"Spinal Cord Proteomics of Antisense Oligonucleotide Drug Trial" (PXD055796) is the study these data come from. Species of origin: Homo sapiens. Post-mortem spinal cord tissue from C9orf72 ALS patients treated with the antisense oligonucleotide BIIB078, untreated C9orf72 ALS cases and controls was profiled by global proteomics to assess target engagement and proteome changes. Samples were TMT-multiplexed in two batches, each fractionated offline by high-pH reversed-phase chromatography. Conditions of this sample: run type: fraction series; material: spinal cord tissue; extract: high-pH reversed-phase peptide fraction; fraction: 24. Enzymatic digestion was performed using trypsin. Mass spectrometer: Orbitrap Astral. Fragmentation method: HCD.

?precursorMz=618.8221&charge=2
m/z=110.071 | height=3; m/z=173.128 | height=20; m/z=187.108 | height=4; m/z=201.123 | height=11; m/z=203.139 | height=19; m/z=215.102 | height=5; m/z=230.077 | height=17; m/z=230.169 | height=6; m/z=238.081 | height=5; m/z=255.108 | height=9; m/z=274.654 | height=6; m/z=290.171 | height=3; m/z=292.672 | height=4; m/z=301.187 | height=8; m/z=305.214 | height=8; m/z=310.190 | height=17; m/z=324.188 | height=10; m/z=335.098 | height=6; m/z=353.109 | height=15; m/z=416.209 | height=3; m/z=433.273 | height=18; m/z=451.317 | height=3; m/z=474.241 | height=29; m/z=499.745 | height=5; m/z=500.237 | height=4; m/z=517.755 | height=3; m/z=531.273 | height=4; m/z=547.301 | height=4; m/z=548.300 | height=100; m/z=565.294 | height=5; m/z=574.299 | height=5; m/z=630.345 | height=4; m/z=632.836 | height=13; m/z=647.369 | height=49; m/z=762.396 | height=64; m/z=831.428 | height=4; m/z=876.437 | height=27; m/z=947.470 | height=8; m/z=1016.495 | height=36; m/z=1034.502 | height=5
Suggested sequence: (tmtpro)-QDVDNASLA (prob. 0.99)
Modified residues: a TMTpro tag on the N-terminus; Formula: C45[13C]7H86N12[15N]2O20; Precursor mass error: -1.8 ppm; Explained intensity: 71%; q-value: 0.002; Precursor neutral mass: 1235.630 Da; Cleavage: one end was not made by the enzyme
Labelled peaks:
173.128	SL-CO internal
187.108	DV-CO internal
201.123	SL internal
203.139	y2
215.102	DV internal
230.077	DN internal
290.171	y3
305.214	cleaved tag
433.273	b1
531.273	b2-NH3
548.300	b2
630.345	b3-NH3
647.369	b3
762.396	b4
876.437	b5
947.470	b6
1016.495	b7-H2O
1034.502	b7